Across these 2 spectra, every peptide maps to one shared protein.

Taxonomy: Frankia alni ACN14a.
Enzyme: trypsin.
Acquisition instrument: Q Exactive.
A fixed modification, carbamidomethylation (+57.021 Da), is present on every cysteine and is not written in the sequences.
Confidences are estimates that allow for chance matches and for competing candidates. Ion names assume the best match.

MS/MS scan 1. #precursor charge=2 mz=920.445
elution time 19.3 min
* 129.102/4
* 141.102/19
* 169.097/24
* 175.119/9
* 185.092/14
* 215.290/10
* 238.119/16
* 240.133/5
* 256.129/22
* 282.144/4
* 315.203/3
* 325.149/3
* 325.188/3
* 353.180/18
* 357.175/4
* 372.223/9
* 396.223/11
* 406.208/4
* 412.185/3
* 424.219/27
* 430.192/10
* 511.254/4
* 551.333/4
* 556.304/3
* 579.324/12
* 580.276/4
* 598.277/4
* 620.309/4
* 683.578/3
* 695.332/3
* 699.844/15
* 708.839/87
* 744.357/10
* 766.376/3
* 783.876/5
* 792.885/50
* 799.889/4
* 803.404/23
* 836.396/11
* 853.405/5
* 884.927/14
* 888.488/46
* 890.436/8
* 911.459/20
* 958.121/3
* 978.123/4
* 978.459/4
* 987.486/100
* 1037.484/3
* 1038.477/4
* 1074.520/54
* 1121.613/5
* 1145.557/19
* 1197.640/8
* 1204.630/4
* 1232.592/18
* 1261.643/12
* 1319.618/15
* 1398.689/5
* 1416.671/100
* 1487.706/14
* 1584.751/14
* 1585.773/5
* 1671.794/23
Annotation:
141.102	a2
169.097	b2
175.119	y1
185.092	int PS
238.119	b3-H2O
256.129	b3
282.144	int PSP
325.188	a4
353.180	b4
396.223	a5
406.208	b5-H2O
424.219	b5
430.192	int PSSAS
511.254	int PAPSSA
695.332	b8
708.839	y16²⁺
744.357	y17²⁺
766.376	b9
783.876	y18-H2O²⁺
792.885	y18²⁺
803.404	y9
836.396	y19²⁺
853.405	b10
884.927	y20²⁺
890.436	y10
987.486	y11
1037.484	b12
1074.520	y12
1145.557	y13
1232.592	y14
1319.618	y15
1416.671	y16
1487.706	y17
1584.751	y18
1671.794	y19
Call: APSPAPSSASPSPSSSGAAAR
Conf.: 99%

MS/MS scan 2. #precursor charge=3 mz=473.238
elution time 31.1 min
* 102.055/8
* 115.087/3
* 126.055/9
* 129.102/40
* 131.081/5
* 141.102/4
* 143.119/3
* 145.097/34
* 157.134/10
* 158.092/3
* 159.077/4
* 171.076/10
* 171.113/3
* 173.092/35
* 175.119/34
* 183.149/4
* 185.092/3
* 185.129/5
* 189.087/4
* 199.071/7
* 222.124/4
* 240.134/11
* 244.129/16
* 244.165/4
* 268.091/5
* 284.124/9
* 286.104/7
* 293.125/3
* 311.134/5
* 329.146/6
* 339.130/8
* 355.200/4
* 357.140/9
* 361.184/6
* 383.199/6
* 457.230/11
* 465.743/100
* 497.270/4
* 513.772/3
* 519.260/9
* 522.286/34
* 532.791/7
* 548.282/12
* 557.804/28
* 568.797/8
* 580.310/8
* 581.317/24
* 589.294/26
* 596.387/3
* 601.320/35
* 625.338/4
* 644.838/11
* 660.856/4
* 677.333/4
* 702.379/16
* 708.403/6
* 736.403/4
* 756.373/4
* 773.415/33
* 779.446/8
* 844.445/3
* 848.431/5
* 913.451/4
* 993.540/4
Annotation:
102.055	a1
131.081	int SA-CO
157.134	int AL-CO
158.092	y1-NH3
159.077	int SA
175.119	y1
185.129	int AL
189.087	a2
199.071	b2-H2O
286.104	b3-H2O
357.140	b4-H2O
457.230	y7-NH3²⁺
465.743	y7²⁺
513.772	y8-NH3²⁺
522.286	y8²⁺
548.282	y4
557.804	y9²⁺
601.320	y10²⁺
644.838	y11²⁺
756.373	int PREPFE
913.451	y7-NH3
Call: ESSALPREPFER
Conf.: 90%

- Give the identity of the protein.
  PemK-like protein (FRAAL0833, Q0RSG1).

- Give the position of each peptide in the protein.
  APSPAPSSASPSPSSSGAAAR (43-63), ESSALPREPFER (197-208).

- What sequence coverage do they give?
  15% of the protein: 33 of 220 residues.